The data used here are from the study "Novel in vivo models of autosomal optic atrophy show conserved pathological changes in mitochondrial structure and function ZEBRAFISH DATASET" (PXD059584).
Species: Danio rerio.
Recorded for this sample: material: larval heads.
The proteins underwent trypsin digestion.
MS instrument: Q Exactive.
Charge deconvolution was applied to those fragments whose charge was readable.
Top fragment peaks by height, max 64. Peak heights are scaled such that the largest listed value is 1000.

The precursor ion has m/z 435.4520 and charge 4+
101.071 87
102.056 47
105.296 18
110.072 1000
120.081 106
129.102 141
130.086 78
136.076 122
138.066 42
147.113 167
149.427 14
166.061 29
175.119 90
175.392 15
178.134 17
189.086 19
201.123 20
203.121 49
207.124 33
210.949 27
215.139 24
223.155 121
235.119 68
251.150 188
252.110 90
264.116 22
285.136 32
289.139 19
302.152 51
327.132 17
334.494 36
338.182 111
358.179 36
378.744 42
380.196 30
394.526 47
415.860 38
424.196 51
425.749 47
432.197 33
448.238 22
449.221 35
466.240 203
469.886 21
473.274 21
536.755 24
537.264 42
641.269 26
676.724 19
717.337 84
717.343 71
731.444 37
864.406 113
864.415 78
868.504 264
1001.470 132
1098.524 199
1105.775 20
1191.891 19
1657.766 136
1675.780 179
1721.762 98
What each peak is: 175.119 -> y1 +R, 338.182 -> y2 +Y, 466.240 -> y3 +Q, 302.152 -> y4^2 +H, 717.343 -> y6 +GG, 864.415 -> y7 +F, 1001.470 -> y8 +H, 334.494 -> y8^3, 1098.524 -> y9 +P, 251.150 -> b2 +HL, 380.196 -> b3 +E, 264.116 -> b4^2 +M[Oxidation], 641.269 -> b5 +N, 424.196 -> y7-17^2, 223.155 -> a2, 207.124 -> int PH-28, 235.119 -> int PH, 252.110 -> int GGH, 285.136 -> int HF, 101.071 -> Q immonium, 102.056 -> E immonium, 110.072 -> H immonium, 120.081 -> F immonium, 136.076 -> Y immonium
Best candidate: HLEM[Oxidation]NPHFGGHQYR [0.99]
PTMs: oxidation on M4
Calculated mass: 1737.7794 Da
Observed mass: 1737.779 Da